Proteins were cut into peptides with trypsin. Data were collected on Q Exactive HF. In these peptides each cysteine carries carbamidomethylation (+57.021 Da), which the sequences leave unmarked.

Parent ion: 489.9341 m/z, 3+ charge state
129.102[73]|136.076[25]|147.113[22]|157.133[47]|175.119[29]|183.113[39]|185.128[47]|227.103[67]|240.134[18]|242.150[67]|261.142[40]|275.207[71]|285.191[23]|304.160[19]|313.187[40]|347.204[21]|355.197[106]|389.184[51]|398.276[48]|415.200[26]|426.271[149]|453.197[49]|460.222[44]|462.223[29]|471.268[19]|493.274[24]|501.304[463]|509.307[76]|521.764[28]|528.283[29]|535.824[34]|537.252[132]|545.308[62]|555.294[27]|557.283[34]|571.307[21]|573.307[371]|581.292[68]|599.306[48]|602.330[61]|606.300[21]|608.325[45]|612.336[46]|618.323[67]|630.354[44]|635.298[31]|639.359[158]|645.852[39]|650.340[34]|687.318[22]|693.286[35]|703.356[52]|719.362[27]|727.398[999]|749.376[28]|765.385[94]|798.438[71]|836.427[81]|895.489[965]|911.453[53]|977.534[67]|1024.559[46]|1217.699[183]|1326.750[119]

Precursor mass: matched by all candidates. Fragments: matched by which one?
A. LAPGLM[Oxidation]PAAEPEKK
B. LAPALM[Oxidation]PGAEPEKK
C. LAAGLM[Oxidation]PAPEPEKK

C.

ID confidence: 0.99
Fragment annotation: y6 727.40, y8 895.49, y4 501.30, b6 573.31, b5 426.27, y6-H2O 2+ 355.20, b6-CH4SO 509.31, y1-H2O 129.10, y7 798.44, y2 275.21, internal PEPEK 581.29, y4-H2O 2+ 242.15, internal PE 227.10, a6 545.31, internal AGLM[Oxidation] 389.18, internal PEPE 453.20, a5 398.28, a2 157.13, b2 185.13, y5-H2O 612.34, b4 313.19, y9 2+ 521.76, b6-H2O 555.29, internal GLM[Oxidation]P 415.20, a4 285.19, y1 147.11